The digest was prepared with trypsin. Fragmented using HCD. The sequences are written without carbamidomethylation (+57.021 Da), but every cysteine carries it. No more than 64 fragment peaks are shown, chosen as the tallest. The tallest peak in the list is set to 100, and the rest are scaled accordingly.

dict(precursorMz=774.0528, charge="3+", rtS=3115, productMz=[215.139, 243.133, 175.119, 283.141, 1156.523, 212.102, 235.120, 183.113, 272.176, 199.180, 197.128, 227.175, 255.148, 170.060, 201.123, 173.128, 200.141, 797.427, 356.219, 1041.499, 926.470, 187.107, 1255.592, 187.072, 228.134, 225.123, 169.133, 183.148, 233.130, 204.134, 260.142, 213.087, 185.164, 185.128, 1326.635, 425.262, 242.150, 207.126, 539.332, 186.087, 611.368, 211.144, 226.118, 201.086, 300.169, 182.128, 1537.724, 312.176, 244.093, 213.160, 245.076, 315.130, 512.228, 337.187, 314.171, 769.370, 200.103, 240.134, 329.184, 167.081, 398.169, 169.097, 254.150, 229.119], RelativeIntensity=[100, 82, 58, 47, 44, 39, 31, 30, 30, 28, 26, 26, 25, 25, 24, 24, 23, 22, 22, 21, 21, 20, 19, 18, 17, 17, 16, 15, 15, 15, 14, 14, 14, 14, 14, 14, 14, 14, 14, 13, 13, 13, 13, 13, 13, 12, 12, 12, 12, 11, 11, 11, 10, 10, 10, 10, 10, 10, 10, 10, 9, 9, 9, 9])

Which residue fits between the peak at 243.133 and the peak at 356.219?
A gap of 113.086 fits leucine or isoleucine (L/I), residue mass 113.084.

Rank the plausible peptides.
ELLLAGADPNAVDDEGESVLHR
How sure: very high, 99%
Lower-ranked matches: none in contention

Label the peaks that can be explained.
175.119  y1+
200.103  internal AGA
215.139  a2+
225.123  b2-H2O+
242.150  internal LAG
243.133  b2+
244.093  internal GAD
283.141  internal PNA
312.176  y2+
315.130  internal AGAD
356.219  b3+
398.169  internal ADPN
425.262  y3+
611.368  y5+
769.370  y14++
797.427  y7+
926.470  y8+
1041.499  y9+
1156.523  y10+
1255.592  y11+
1326.635  y12+
1537.724  y14+

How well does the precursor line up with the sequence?
The error is +1.0 ppm relative to the theoretical m/z of 774.0520.

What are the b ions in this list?
b2 and b3.

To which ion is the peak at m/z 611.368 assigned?
The peak at m/z 611.368 is y5+: the last 5 residues (SVLHR), charge 1+.